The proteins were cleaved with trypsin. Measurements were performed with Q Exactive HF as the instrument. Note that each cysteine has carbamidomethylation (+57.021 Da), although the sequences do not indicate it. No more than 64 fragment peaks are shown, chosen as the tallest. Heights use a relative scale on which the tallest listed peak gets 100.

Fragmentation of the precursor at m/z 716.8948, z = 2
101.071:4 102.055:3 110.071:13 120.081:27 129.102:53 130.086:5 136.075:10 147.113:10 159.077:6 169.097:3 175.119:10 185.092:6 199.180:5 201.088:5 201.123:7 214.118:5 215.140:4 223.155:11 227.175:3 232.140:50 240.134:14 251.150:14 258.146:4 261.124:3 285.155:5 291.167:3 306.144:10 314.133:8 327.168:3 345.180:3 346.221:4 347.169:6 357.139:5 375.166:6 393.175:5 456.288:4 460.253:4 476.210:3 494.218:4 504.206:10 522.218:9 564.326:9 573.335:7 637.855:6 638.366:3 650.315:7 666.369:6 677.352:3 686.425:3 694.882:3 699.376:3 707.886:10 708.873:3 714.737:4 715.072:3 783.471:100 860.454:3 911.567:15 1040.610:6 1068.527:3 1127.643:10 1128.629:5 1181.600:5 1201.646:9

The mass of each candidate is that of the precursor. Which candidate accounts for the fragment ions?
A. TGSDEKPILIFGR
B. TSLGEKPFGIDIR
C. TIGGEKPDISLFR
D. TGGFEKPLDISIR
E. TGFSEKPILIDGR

Answer: E
The b and y ions that match come to 6 for A, 4 for B, 3 for C, 4 for D and 21 for E.

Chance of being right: 0.99
Assigned peaks: 783.471 is y7 | 232.140 is y2 | 120.081 is immonium F | 911.567 is y8 | 240.134 is internal EK-H2O | 1127.643 is y10 | 175.119 is y1 | 306.144 is b3 | 504.206 is b5-H2O | 707.886 is precursor-H2O 2+ | 522.218 is b5 | 564.326 is y10 2+ | 1201.646 is b11 | 650.315 is b6 | 573.335 is y5 | 637.855 is y11 2+ | 375.166 is b4-H2O | 159.077 is b2 | 1040.610 is y9 | 666.369 is y12 2+ | 347.169 is y3 | 199.180 is internal IL-CO | 393.175 is b4 | 460.253 is y4 | 258.146 is internal EK | 456.288 is y8 2+ | 686.425 is y6 | 102.055 is immonium E | 227.175 is internal IL | 860.454 is b8